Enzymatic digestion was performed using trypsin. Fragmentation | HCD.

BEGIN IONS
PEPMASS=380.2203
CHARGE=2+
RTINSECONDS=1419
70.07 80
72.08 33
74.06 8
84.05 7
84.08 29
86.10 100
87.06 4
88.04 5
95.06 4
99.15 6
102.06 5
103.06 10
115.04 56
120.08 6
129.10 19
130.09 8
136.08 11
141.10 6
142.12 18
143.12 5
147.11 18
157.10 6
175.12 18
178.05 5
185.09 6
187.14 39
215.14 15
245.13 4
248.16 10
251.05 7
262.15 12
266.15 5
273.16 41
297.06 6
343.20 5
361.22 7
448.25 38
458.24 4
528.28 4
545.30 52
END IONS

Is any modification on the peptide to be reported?
No, there is none to report.

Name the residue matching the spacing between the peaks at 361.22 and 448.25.
The separation is 87.03, consistent with serine (S) at residue mass 87.03.

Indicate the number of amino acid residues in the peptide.
Residues: 7.

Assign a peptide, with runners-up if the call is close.
1. ITPSVSR, 0.95

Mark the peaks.
| m/z | ion |
|---|---|
| 70.07 | immonium P |
| 72.08 | immonium V |
| 74.06 | immonium T |
| 86.10 | immonium L/I |
| 157.10 | internal PS-CO |
| 175.12 | y1 |
| 185.09 | internal PS |
| 187.14 | a2 |
| 215.14 | b2 |
| 245.13 | y2-NH3 |
| 262.15 | y2 |
| 273.16 | y5++ |
| 361.22 | y3 |
| 448.25 | y4 |
| 528.28 | y5-NH3 |
| 545.30 | y5 |

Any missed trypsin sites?
The peptide contains none.

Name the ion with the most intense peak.
That's immonium L/I at m/z 86.10, in other words the immonium ion of leucine or isoleucine.

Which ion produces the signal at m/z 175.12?
The m/z 175.12 peak is y1, meaning the last residue (R), charge 1+.